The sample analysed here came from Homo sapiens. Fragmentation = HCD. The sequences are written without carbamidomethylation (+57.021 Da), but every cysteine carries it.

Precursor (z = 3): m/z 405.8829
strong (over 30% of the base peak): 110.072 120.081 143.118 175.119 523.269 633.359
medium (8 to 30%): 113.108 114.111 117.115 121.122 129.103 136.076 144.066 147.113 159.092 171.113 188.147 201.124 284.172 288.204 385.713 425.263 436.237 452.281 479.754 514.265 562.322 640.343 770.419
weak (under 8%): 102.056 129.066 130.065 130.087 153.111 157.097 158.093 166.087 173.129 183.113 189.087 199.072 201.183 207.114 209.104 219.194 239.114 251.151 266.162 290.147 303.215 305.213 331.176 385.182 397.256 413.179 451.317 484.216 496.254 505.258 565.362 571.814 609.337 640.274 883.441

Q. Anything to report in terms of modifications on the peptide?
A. No, none to report.

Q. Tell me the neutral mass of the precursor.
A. Multiplying (m/z − 1.00728) by 3 gives a neutral mass of 1214.627 Da.

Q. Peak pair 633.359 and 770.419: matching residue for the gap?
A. The peaks are 137.060 apart, matching histidine (H) with residue mass 137.059.

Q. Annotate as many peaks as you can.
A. y1+ +R 175.119, y2+ +L 288.204, y3+ +H 425.263, y4+ +H 562.322, y5+ +A 633.359, y6+ +H 770.419, y6++ 385.713, y7++ +T 436.237, y8++ +S 479.754, y9++ +S 523.269, b2+ +GI 171.113, y1-NH3+ 158.093, y9-H2O++ 514.265, a2+ 143.118, int IS-CO 173.129, int IS-H2O 183.113, int ST 189.087, int IS 201.124, int HA 209.104, int TH 239.114, int HL 251.151, int SSTH 413.179, Imm-H 110.072

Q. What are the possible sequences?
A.
* GISSTHAHHLR (high, 99%)

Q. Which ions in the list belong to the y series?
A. y1, y2, y3, y4, y5, y6, y7, y8 and y9.

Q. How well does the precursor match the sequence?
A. The deviation from the calculated m/z of 405.8829 is 0.0 ppm.

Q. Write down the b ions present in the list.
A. b2.

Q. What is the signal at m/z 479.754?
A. m/z: 479.754 | Ion: y8++ | Description: the last 8 residues (STHAHHLR), charge 2+